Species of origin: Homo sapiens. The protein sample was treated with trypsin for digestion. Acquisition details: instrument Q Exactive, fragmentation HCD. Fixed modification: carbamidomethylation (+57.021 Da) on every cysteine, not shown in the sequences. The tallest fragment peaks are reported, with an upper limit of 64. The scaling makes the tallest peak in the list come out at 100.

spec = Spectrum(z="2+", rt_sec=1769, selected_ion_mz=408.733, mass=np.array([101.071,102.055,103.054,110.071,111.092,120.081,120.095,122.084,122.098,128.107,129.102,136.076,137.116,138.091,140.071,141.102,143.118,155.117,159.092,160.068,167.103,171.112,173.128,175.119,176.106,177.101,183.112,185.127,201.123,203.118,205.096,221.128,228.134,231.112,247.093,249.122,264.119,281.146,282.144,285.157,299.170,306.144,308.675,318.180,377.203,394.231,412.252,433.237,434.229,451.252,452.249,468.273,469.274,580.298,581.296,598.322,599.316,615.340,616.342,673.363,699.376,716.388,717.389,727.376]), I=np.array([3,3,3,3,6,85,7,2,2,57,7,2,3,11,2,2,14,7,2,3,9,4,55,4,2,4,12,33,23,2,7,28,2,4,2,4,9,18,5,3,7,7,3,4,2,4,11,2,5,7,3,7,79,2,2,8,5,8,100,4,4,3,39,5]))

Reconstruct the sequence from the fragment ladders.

For precursor m/z 408.733 and charge 2+: neutral mass 815.451 Da.

y series, reading in from the C-terminus, initial value water plus a proton (19.018):
y1 185.127: +166.109 = R(+10.01)
y2 299.170: +114.043 = N
y3 412.252: +113.082 = L/I
y4 469.274: +57.022 = G
y5 616.342: +147.068 = F
y6 717.389: +101.047 = T
From the last y ion to the whole peptide (MH+): 99.07 = V

VTFGLNR(+10.01), calculated mass 815.453 Da, is the peptide that was matched. Caveat: nothing in these steps tells L from I.

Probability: 99%
Labelled peaks: 616.342 = y5; 120.081 = immonium F; 469.274 = y4; 173.128 = a2; 717.389 = y6; 185.127 = y1; 221.128 = internal TF-28; 201.123 = b2; 143.118 = internal GL-28; 183.112 = b2-18; 412.252 = y3; 299.170 = y2; 306.144 = internal TFG; 205.096 = internal FG; 282.144 = y2-17; 599.316 = y5-17; 171.112 = internal GL; 177.101 = internal FG-28; 231.112 = internal TF-18; 699.376 = y6-18; 249.122 = internal TF; 318.180 = internal FGL; 452.249 = y4-17; 308.675 = y5(2+); 285.157 = internal GLN; 228.134 = internal LN